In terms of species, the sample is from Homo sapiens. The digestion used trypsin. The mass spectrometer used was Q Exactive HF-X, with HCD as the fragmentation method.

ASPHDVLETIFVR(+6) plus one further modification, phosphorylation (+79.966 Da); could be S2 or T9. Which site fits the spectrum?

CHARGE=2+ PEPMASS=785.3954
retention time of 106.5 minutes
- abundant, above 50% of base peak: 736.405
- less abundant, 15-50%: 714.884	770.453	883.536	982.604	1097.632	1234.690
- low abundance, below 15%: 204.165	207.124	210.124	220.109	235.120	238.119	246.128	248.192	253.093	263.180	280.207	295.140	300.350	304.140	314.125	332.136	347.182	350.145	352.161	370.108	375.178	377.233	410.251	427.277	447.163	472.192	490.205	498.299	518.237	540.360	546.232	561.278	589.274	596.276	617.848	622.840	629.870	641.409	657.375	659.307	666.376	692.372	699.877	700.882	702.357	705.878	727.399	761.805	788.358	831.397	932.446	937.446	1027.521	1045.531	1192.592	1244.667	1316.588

The site is S2, that is, AS(ph)PHDVLETIFVR(+6). S2 accounts for y7 at 883.536, y9 at 1097.632 and y10 at 1234.690, which T9 cannot do.

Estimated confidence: near certain, 99%
Interpreted peaks:
int(PH-CO) 207.12
int(PH) 235.12
b3-H3PO4 238.12
int(HD) 253.09
y2-NH3 263.18
y2 280.21
b6-H3PO4^2+ 295.14
int(PHD) 350.15
int(HDV) 352.16
b4-H3PO4 375.18
y3-NH3 410.25
y3 427.28
b5-H3PO4 490.21
y4 540.36
b6-H3PO4 589.27
y10^2+ 617.85
y5 641.41
y11-H2O^2+ 657.38
y11^2+ 666.38
y12-H3PO4^2+ 700.88
b7-H3PO4 702.36
precursor-H3PO4^2+ 736.41
y6 770.45
b8-H3PO4 831.40
y7 883.54
b9-H3PO4 932.45
y8 982.60
b10-H3PO4 1045.53
y9 1097.63
b11-H3PO4 1192.59
y10 1234.69